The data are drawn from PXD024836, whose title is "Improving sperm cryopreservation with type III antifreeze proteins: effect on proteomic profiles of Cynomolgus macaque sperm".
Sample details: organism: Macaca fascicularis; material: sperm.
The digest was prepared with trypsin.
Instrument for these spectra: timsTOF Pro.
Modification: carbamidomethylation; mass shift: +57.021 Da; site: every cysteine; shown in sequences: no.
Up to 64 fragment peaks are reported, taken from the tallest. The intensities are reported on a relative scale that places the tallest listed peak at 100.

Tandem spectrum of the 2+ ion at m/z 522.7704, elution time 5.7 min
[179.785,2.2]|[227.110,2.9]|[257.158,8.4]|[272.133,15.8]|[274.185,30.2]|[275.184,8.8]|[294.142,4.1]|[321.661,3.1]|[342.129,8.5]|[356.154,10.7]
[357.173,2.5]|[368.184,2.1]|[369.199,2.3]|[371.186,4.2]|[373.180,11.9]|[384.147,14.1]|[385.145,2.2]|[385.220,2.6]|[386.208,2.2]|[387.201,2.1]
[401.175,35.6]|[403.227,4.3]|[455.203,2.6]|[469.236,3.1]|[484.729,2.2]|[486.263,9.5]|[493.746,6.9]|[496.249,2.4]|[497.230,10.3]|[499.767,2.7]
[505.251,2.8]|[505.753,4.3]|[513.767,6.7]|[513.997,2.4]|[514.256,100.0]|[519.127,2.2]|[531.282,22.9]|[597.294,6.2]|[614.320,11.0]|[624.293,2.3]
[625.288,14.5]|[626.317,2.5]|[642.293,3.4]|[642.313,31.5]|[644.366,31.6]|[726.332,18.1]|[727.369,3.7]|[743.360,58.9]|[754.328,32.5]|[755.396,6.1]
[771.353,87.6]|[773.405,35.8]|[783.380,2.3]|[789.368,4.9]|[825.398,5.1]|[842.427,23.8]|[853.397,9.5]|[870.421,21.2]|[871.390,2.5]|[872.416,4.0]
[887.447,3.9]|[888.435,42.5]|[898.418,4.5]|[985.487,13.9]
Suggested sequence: RDEIQEVR 99%
Molecular formula: C42H73N15O16
Error: -9.3 ppm
Intensity explained: 82%
Stretches of unproven order: none
Peak identities:
- 514.256: b4
- 771.353: b6
- 743.360: a6
- 888.435: y7
- 773.405: y6
- 401.175: b3
- 754.328: b6-NH3
- 644.366: y5
- 642.313: b5
- 274.185: y2
- 842.427: a7
- 531.282: y4
- 870.421: b7
- 272.133: b2
- 625.288: b5-NH3
- 384.147: b3-NH3
- 373.180: a3
- 614.320: a5
- 497.230: b4-NH3
- 853.397: b7-NH3
- 486.263: a4
- 257.158: y2-NH3
- 513.767: p-H2O^2+
- 755.396: y6-H2O
- 403.227: y3
- 371.186: int. EIQ
- 321.661: b5^2+
- 385.220: y3-H2O
- 357.173: int. QEV
- 496.249: b4-H2O
- 387.201: y6^2+